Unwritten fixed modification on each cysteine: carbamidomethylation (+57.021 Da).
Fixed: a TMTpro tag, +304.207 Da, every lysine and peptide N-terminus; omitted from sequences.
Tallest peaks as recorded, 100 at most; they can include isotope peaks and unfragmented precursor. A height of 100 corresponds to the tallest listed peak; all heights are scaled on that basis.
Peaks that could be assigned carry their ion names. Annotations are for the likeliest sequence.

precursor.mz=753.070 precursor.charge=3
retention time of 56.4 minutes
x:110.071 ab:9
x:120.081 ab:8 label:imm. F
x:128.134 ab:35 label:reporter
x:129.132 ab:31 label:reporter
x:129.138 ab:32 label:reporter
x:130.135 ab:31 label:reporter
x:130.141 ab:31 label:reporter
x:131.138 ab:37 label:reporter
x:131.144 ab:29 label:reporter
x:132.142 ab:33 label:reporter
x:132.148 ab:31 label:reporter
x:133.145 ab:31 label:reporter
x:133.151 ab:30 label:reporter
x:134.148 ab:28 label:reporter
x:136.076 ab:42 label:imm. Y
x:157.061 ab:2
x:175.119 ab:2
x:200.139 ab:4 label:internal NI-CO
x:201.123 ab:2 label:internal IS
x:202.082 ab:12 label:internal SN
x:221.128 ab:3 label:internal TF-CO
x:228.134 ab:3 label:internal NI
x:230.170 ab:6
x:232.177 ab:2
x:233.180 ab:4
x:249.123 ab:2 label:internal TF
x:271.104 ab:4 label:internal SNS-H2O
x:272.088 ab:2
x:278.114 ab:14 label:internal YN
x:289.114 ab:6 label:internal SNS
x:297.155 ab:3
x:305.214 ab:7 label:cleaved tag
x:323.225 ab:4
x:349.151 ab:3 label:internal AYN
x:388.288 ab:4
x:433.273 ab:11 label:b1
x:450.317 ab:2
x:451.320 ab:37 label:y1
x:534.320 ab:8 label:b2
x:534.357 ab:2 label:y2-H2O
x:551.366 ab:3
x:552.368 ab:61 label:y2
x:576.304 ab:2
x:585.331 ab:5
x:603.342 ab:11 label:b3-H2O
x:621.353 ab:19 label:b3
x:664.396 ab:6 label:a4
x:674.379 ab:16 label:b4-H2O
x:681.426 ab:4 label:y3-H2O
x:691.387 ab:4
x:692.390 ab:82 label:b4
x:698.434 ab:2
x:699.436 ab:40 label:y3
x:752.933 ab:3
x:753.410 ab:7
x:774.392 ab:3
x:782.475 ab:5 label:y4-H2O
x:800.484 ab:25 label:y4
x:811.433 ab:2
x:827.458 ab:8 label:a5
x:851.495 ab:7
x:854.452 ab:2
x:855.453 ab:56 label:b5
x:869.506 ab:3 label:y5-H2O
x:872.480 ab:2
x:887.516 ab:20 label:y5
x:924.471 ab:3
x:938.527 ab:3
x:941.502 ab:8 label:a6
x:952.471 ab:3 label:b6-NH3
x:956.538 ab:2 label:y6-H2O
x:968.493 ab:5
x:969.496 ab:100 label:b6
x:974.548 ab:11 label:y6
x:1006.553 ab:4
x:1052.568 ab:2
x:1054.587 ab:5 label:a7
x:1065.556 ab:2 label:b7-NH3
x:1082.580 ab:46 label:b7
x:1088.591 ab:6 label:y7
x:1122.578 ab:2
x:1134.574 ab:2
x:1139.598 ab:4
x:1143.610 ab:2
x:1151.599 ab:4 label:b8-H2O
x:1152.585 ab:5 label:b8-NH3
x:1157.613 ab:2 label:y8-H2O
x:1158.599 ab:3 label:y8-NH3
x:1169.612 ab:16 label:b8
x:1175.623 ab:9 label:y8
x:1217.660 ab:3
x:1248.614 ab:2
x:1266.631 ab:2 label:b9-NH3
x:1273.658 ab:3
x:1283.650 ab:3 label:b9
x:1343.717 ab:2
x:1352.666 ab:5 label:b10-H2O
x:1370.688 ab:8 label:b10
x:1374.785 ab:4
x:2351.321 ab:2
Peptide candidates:
1) QTSAYNISNSSTFTK	high
Modifications: only the fixed ones
Theoretical neutral mass: 2256.1883 Da
Explained intensity: 90%
Cleavages seen: 14 of 14
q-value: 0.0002
Protein: Plexin-A1 (Plxna1, A0A8I6AGW9)
Position in protein: 1703-1717
Taxon: Rattus norvegicus
Observed mass: 2256.188 Da

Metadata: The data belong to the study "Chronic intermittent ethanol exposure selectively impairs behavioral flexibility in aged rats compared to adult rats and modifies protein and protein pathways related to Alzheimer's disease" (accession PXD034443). The sample under study is from Rattus norvegicus. The sample: material: hippocampus; time: aged (70 weeks old at start); tmt mix: ethanol gavage and water gavage rats; fraction: 8. The proteins were cleaved with trypsin. The experiment used Q Exactive HF as its mass spectrometer.